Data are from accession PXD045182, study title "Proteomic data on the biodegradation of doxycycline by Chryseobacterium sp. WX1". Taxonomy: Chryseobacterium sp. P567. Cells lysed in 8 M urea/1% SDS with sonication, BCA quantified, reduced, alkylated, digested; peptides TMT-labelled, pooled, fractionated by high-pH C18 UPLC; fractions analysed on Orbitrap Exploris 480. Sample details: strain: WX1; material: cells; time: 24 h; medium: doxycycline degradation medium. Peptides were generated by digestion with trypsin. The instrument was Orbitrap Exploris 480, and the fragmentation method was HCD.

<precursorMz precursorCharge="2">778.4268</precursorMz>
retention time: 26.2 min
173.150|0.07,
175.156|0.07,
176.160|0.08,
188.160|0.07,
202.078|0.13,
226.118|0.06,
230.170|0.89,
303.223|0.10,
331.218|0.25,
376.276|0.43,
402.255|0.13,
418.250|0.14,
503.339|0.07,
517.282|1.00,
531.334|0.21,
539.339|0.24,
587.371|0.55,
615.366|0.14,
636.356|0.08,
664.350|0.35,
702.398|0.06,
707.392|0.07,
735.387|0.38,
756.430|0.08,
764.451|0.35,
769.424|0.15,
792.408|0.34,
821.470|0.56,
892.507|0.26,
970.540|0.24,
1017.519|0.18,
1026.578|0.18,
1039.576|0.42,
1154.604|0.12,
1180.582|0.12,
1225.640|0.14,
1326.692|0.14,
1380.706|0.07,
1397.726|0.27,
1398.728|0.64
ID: (+229.16)-TADFAGPQYK(+229.16) - almost certain, 99%
Monoisotopic mass: 1554.8448 Da; Precursor error: -3.7 ppm; Explained intensity: 67%; Bonds covered: 8 of 9; Measured neutral mass: 1554.839 Da
Explained peaks:
b3: 517.282
tag ion: 230.170
y5: 821.470
y1: 376.276
y7: 1039.576
b5: 735.387
y4: 764.451
b4: 664.350
b6: 792.408
y6: 892.507
b1: 331.218
y2: 539.339
b8: 1017.519
parent-H2O^2+: 769.424
y9: 1225.640
b2: 402.255
y8: 1154.604
b9: 1180.582
a1: 303.223
a4: 636.356
a5: 707.392
internal-PQ: 226.118